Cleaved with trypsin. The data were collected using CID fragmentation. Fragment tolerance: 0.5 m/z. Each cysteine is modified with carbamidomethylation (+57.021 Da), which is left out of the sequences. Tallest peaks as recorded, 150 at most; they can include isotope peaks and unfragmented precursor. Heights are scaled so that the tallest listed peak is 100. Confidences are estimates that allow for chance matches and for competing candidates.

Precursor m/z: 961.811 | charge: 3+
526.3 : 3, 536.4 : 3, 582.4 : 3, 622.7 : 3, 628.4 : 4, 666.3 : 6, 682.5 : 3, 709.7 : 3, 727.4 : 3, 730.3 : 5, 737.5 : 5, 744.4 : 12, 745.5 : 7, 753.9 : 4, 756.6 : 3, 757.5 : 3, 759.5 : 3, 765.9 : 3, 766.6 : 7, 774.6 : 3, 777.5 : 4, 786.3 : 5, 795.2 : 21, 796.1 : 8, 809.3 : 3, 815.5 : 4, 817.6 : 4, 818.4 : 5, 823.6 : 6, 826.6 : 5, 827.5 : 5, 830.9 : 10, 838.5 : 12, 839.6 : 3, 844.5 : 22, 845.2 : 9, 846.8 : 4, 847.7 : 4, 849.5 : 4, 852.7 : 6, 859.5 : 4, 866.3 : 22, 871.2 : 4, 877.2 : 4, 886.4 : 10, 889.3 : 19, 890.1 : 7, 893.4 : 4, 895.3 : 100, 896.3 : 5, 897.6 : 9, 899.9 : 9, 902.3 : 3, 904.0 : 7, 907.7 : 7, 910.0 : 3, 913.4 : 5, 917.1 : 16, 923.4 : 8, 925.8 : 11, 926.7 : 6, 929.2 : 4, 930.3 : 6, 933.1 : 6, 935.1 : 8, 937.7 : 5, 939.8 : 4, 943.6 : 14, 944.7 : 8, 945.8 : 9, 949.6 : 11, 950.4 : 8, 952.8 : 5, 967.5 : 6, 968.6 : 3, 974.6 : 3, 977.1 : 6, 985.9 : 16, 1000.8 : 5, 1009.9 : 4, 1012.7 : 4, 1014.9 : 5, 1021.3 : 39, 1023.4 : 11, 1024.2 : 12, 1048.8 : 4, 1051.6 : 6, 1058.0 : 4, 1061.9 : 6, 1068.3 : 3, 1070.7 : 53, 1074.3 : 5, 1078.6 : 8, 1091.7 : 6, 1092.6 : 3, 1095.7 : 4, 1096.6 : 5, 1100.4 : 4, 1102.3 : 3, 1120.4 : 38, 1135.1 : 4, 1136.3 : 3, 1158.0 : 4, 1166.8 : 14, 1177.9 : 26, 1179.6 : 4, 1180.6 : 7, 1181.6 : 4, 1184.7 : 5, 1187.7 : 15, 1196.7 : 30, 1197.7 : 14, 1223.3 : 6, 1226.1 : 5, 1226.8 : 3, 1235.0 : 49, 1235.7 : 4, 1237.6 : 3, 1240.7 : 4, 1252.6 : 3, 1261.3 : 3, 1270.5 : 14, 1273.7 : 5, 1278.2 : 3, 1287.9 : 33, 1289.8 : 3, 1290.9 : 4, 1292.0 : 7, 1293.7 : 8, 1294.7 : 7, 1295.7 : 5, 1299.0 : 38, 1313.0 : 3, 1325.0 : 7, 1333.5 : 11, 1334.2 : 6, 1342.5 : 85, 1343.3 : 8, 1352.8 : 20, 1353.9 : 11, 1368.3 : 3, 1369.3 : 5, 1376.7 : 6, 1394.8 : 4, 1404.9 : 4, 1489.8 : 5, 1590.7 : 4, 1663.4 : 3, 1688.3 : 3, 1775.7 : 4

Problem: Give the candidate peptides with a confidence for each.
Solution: SLSGANDVVAHELTHGVTQETANLEYK
Posterior probability: 0.99

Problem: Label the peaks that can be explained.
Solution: 737.5 is y6, 744.4 is b8, 795.2 is b16^2, 838.5 is y7, 839.6 is y7+i, 844.5 is b17^2, 866.3 is y24^3, 895.3 is b18^2, 897.6 is b10-NH3, 917.1 is y16^2, 949.6 is y8-H2O, 950.4 is y8-H2O+i, 967.5 is y8, 968.6 is y8+i, 985.9 is y17^2, 1021.3 is y18^2, 1051.6 is b11, 1070.7 is y19^2, 1095.7 is y9, 1120.4 is y20^2, 1166.8 is b23^2, 1177.9 is y21^2, 1180.6 is b12, 1181.6 is b12+i, 1196.7 is y10, 1197.7 is y10+i, 1235.0 is y22^2, 1270.5 is y23^2, 1287.9 is b25^2, 1293.7 is b13, 1294.7 is b13+i, 1299.0 is y24^2, 1333.5 is y25-H2O^2, 1342.5 is y25^2, 1352.8 is y12, 1353.9 is y12+i, 1394.8 is b14, 1489.8 is y13

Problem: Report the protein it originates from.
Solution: Neutral metalloproteinase (aur, A0A0H3KFC0), residues 342 to 368.